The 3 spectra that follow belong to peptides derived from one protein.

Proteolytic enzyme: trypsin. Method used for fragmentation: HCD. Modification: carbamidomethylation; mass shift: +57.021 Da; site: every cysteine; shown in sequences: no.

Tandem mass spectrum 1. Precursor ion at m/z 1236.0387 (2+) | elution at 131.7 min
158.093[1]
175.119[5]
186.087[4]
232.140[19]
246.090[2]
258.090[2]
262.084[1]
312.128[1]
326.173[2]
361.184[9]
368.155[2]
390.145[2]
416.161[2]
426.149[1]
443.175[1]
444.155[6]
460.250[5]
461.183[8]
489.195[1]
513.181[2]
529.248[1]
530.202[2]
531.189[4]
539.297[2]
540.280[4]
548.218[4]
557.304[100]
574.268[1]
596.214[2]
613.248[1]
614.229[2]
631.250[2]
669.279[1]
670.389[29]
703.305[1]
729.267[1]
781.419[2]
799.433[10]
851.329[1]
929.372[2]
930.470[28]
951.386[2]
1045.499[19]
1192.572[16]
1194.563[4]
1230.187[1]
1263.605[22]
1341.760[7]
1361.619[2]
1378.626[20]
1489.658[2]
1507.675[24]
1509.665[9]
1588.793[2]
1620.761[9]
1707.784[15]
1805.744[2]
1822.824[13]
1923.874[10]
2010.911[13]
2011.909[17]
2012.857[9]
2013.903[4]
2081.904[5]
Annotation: y1 at 175.119; y2 at 232.140; y3 at 361.184; y4 at 460.250; y5 at 557.304; y6 at 670.389; y7 at 799.433; y8 at 930.470; y9 at 1045.499; y10 at 1192.572; y11 at 1263.605; y12 at 1378.626; y13 at 1507.675; y14 at 1620.761; y15 at 1707.784; y16 at 1822.824; y17 at 1923.874; y18 at 2010.911; y19 at 2081.904; b4 at 390.145; b5 at 461.183; b6 at 548.218; b9 at 851.329; y1-NH3 at 158.093; y5-H2O at 539.297; y5-NH3 at 540.280; y7-H2O at 781.419; y12-NH3 at 1361.619; y13-H2O at 1489.658; b3-H2O at 258.090; b5-H2O at 443.175; b5-NH3 at 444.155; b6-H2O at 530.202; b6-NH3 at 531.189; b7-H2O at 631.250; internal NA at 186.087; internal MN at 246.090; internal PVE at 326.173; y18 13C at 2011.909
Shortlist:
* GSMNASTDSLEDAFDMELPVEGR (99%)

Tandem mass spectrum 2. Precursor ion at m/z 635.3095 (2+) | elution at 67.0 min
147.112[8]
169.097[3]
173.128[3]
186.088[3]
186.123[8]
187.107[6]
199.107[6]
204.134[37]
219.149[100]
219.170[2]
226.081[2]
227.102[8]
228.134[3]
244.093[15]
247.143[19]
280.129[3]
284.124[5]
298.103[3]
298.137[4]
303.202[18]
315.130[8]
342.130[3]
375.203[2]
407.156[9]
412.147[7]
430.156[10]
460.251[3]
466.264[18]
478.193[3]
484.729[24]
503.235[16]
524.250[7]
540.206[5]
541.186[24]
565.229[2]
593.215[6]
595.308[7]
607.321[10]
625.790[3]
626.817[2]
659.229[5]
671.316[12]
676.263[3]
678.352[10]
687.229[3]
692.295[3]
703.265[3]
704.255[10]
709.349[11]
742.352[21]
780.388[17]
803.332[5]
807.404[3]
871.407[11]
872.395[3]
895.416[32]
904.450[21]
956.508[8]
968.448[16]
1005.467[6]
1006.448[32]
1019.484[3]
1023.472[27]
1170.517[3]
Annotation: y1 at 147.112; y2 at 204.134; y3 at 303.202; y4 at 466.264; y5 at 595.308; y6 at 709.349; y7 at 780.388; y8 at 895.416; y9 at 1023.472; b2 at 247.143; b3 at 375.203; y2-H2O at 186.123; y2-NH3 at 187.107; y9-H2O at 1005.467; y9-NH3 at 1006.448; y9-H2O²⁺ at 503.235; a2 at 219.149; internal AN at 186.088; internal VQ at 228.134; internal QD at 244.093; internal QDA at 315.130; internal NEY at 407.156; internal DANE at 430.156; internal ANEY at 478.193
Shortlist:
* FVQDANEYVGK (99%)

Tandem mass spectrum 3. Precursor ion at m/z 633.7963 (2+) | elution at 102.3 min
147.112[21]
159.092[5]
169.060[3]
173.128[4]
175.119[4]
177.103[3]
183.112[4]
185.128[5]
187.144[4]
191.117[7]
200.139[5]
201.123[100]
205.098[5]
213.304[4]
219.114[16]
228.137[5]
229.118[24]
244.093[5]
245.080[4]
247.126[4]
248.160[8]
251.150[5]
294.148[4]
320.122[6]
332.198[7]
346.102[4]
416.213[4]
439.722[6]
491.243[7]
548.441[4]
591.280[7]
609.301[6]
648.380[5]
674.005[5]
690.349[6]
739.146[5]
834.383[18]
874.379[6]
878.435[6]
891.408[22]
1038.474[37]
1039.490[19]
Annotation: y1 at 147.112; y2 at 248.160; y4 at 491.243; y7 at 834.383; y8 at 891.408; y9 at 1038.474; b2 at 229.118; y8-NH3 at 874.379; a2 at 201.123; internal FG-CO at 177.103; internal FG at 205.098; internal NE at 244.093; internal FGD at 320.122
Shortlist:
* DIFGDDINETK (99%)

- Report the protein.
  30S ribosomal protein S1 (B9G79_12765, A0A1Z3NA98, Bdellovibrio bacteriovorus).

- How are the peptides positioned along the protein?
  DIFGDDINETK (5-15), GSMNASTDSLEDAFDMELPVEGR (103-125), FVQDANEYVGK (154-164).

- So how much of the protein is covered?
  Coverage = 45/398 residues = 11%.